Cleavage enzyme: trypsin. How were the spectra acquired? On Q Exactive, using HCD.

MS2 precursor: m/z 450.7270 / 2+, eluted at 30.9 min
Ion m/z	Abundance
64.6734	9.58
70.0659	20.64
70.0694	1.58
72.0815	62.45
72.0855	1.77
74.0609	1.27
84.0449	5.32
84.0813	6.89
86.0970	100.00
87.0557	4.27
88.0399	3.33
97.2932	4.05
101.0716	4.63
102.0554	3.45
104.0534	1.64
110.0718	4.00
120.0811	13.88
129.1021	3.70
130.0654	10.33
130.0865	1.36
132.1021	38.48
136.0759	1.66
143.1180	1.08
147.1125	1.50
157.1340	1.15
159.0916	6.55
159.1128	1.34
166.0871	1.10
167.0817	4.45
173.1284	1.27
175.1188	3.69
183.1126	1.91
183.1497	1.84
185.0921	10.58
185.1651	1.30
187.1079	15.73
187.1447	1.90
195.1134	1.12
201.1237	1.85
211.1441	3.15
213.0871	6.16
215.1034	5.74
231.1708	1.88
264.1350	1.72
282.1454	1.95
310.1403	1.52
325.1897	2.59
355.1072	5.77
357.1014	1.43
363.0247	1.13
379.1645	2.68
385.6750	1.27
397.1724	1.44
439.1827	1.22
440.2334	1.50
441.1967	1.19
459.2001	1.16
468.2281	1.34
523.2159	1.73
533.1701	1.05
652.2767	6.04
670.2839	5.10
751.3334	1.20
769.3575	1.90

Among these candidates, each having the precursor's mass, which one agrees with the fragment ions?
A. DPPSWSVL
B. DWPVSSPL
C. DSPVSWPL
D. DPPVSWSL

Answer A: DPPSWSVL. Matched fragment ions of the b and y series: 7 for A, 2 for B, 2 for C and 4 for D.

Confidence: probable, 95%
Annotation:
70.0659: imm(P)
72.0815: imm(V)
86.0970: imm(L/I)
88.0399: a1
132.1021: y1
159.0916: imm(W)
159.1128: int. SV-CO
185.0921: a2
187.1079: int. SV
195.1134: int. PP
213.0871: b2
231.1708: y2
282.1454: a3
310.1403: b3
379.1645: b4-H2O
397.1724: b4
468.2281: int. PPSW
652.2767: b6-H2O
670.2839: b6
769.3575: b7